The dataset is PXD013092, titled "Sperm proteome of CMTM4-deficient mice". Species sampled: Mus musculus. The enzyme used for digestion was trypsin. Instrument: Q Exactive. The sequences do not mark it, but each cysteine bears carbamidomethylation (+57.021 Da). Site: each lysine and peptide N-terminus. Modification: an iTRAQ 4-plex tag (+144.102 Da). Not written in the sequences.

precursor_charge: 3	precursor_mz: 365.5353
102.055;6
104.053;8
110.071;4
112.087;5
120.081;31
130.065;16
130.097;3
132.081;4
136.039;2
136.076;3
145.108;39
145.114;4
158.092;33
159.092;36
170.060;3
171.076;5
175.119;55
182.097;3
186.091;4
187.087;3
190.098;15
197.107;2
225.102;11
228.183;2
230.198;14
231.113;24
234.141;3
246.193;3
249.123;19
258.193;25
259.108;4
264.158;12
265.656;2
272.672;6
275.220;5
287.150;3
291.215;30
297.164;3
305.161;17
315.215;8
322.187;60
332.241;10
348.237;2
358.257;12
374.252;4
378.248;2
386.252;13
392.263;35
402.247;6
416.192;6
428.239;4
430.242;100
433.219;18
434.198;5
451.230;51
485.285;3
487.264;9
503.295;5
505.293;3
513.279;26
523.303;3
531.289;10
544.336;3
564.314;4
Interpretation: IGDTIEFR
Confidence: firm, 99%
Mods: only the fixed ones
Formula: C46[13C]3H79N12[15N]O15
Calculated monoisotopic mass: 1093.5890 Da
Precursor error: -4.5 ppm
Cleavages seen: 7 of 7
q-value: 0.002
Protein match: NADH-cytochrome b5 reductase 3 (Cyb5r3, Q9DCN2)
Neutral mass: 1093.584 Da
Order not fixed by the main ion series: none
Fragment annotation:
430.242 b3
322.187 y2
175.119 y1
451.230 y3
145.108 intact tag
158.092 y1-NH3
120.081 imm F
513.279 b4-H2O
258.193 b1
433.219 y3-H2O
305.161 y2-NH3
230.198 a1
531.289 b4
315.215 b2
402.247 a3
102.055 imm E
503.295 a4
112.087 imm R-NH3
564.314 y4